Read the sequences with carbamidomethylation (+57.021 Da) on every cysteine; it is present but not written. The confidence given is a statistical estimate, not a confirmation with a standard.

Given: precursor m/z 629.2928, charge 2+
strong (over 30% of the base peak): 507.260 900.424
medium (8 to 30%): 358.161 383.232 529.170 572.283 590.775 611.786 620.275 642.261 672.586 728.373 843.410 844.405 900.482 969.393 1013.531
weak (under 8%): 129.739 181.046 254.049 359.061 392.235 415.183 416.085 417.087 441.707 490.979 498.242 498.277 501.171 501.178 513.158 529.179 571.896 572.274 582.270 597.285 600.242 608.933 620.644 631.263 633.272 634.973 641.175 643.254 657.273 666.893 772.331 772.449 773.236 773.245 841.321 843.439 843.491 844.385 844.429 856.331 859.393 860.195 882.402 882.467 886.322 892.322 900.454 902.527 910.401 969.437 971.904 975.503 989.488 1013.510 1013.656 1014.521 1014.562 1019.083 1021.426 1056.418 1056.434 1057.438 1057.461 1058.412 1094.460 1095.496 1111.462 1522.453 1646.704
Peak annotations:
y5 728.373
y6 843.410
y7 900.424
y8 1013.510
y8^2 507.260
b3 358.161
b4 415.183
b6 773.236
b7 886.322
b9 1111.462
y7-H2O 882.402
y7-H2O^2 441.707
b9-NH3 1094.460
prec-H2O^2 620.275
int GDY[Phospho] 416.085
int LGDY[Phospho] 529.170
int Y[Phospho]LKP 582.270
int DY[Phospho]LK 600.242
y8 M+1 1014.521
Candidate sequences: {"DELGDY[Phospho]LKPK": "near certain, 99%"}
PTMs: phosphorylation on Y6; Chemical formula: C53H85N12O21P; Precursor error: +1.6 ppm; Bond coverage: 7 of 9; Source protein: Large ribosomal subunit protein mL46 (MRPL46, Q9H2W6); Organism: Homo sapiens; Order not fixed by the main ion series: D1-E2, K8-P9

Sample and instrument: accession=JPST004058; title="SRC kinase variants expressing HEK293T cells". Sample species: Homo sapiens. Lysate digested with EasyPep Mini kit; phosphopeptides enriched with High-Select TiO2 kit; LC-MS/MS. Sample conditions: strain: HEK293T; material: cell lysate; extract: TiO2 phosphopeptide enrichment. Enzyme used for proteolysis: trypsin.